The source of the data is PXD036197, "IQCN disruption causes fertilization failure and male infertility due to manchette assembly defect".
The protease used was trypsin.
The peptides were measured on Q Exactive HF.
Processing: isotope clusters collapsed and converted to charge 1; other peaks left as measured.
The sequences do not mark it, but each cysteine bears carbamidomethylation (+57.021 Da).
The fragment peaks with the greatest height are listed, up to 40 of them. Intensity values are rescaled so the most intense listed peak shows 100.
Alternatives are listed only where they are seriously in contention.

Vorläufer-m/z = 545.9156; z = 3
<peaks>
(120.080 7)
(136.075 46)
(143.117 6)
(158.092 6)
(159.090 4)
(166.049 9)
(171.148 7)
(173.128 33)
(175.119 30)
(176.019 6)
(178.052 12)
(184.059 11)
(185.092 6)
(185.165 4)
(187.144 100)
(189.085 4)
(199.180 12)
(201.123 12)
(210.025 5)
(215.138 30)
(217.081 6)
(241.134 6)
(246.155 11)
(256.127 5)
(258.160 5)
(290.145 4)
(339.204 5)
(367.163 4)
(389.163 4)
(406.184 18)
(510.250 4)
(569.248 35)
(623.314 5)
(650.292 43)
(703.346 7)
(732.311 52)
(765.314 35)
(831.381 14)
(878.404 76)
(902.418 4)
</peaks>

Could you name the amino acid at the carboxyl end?
Arginine, written R.

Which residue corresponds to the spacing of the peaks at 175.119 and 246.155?
Gap 71.036: alanine (A), residue mass 71.037.

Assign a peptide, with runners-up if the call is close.
SLTSEDTAVYYCAR [near certain, 99%]

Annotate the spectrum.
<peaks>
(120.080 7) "unknown"
(136.075 46) "Imm-Y"
(143.117 6) "unknown"
(158.092 6) "y1-NH3"
(159.090 4) "unknown"
(166.049 9) "unknown"
(171.148 7) "unknown"
(173.128 33) "a2"
(175.119 30) "y1"
(176.019 6) "unknown"
(178.052 12) "unknown"
(184.059 11) "unknown"
(185.092 6) "unknown"
(185.165 4) "unknown"
(187.144 100) "unknown"
(189.085 4) "unknown"
(199.180 12) "unknown"
(201.123 12) "b2"
(210.025 5) "unknown"
(215.138 30) "unknown"
(217.081 6) "unknown"
(241.134 6) "unknown"
(246.155 11) "y2"
(256.127 5) "unknown"
(258.160 5) "unknown"
(290.145 4) "unknown"
(339.204 5) "unknown"
(367.163 4) "unknown"
(389.163 4) "y3-NH3"
(406.184 18) "y3"
(510.250 4) "unknown"
(569.248 35) "y4"
(623.314 5) "unknown"
(650.292 43) "unknown"
(703.346 7) "unknown"
(732.311 52) "y5"
(765.314 35) "unknown"
(831.381 14) "y6"
(878.404 76) "unknown"
(902.418 4) "y7"
</peaks>

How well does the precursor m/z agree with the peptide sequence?
Theory gives m/z 545.9155; the error is then +0.2 ppm.

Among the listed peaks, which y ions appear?
y1, y2, y3, y4, y5, y6 and y7.

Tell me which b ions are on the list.
b2.